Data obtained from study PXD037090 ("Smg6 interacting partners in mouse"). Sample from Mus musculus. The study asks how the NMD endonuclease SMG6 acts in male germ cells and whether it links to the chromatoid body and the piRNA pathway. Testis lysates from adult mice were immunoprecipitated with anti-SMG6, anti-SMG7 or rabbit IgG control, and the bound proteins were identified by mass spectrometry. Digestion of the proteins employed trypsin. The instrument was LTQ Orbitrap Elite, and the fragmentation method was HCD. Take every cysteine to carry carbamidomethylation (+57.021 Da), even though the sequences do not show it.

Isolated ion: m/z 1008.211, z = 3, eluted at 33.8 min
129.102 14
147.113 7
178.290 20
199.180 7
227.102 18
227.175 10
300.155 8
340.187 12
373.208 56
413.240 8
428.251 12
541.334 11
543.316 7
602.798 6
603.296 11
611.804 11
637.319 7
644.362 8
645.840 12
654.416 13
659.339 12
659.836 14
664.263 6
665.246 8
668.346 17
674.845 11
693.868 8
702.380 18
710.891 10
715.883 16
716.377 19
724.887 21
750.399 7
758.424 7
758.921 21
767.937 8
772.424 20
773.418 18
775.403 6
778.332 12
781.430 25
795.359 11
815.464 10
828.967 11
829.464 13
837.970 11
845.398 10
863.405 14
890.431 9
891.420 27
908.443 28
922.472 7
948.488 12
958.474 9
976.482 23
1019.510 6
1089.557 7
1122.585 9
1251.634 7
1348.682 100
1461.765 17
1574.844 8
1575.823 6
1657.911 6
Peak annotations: 147.11 = y1 +K | 373.21 = y3 +PE | 543.32 = y5 +GI | 644.36 = y6 +T | 775.40 = y7 +M | 922.47 = y8 +F | 1122.59 = y10 +LS | 1251.63 = y11 +E | 1348.68 = y12 +P | 674.85 = y12^2 | 1461.77 = y13 +L | 1574.84 = y14 +L | 795.36 = b7 | 908.44 = b8 +L | 611.80 = b11^2 +KGE | 668.35 = b12^2 +I | 724.89 = b13^2 +L | 781.43 = b14^2 +L | 837.97 = b15^2 +L | 129.10 = y1-18 | 664.26 = b6-18 | 665.25 = b6-17 | 778.33 = b7-17 | 890.43 = b8-18 | 891.42 = b8-17 | 1019.51 = b9-17 | 602.80 = b11-18^2 | 603.30 = b11-17^2 | 659.34 = b12-18^2 | 659.84 = b12-17^2 | 715.88 = b13-18^2 | 716.38 = b13-17^2 | 772.42 = b14-18^2 | 1657.91 = b15-17 | 828.97 = b15-18^2 | 829.46 = b15-17^2 | 199.18 = internal-LL-28 | 227.10 = internal-PE | 227.18 = internal-LL | 300.16 = internal-GEI | 340.19 = internal-LPE | 413.24 = internal-GEIL | 428.25 = internal-LKGE
Best match: QNNHGMLLKGEILLLPELSFMTGIPEK
Probability: 0.99
Molecular formula: C136H224N34O39S2 | Calculated mass: 3021.6031 Da | Share of listed intensity explained: 72% | Organism: Mus musculus | Order not fixed by the main ion series: Q1-L7, K9-E11, L18-S19, G23-I24, P25-E26